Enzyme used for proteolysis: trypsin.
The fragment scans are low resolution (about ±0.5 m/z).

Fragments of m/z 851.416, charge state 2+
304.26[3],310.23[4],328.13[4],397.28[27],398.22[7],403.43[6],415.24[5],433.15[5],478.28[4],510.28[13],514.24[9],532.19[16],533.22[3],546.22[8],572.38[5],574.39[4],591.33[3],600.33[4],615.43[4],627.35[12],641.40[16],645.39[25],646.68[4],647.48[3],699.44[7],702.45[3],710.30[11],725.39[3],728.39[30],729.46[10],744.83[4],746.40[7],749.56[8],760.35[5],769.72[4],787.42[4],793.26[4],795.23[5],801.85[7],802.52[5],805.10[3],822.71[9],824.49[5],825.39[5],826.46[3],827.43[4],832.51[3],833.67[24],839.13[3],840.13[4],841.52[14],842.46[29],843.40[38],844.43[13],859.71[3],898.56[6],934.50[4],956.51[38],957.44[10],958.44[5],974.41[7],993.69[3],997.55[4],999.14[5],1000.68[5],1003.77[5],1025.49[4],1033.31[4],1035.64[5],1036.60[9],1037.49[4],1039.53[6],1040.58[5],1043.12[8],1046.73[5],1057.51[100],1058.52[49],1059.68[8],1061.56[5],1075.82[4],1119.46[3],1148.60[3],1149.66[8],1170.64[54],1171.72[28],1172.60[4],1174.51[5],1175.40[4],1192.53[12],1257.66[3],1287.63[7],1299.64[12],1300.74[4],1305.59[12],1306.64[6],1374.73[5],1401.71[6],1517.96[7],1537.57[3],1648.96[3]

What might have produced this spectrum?
VSDTEITLDSMLSYK (confidence 0.99)

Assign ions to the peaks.
y2 310.23, y3 397.28, y4 510.28, y5 641.40, y6 728.39, y7 843.40, y8 956.51, y9 1057.51, y10 1170.64, y11 1299.64, y14++ 801.85, b5 532.19, b6 645.39, b7 746.40, b9 974.41, b10 1061.56, b11 1192.53, b12 1305.59, y6-H2O 710.30, y9-H2O 1039.53, y13-H2O++ 749.56, b5-H2O 514.24, b6-H2O 627.35, b8-H2O 841.52, b11-H2O 1174.51, b12-H2O 1287.63, b13-H2O 1374.73, parent-H2O++ 842.46, y3 isotope 398.22, b5 isotope 533.22, y6 isotope 729.46, y7 isotope 844.43, y8 isotope 957.44, y9 isotope 1058.52, y10 isotope 1171.72, b11-H2O isotope 1175.40, y11 isotope 1300.74, b12 isotope 1306.64

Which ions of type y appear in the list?
y2, y3, y4, y5, y6, y7, y8, y9, y10, y11 and y14.

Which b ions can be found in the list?
b5, b6, b7, b9, b10, b11 and b12.

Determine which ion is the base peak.
m/z 1057.51 is labelled y9, which refers to the last 9 residues (TLDSMLSYK), charge 1+.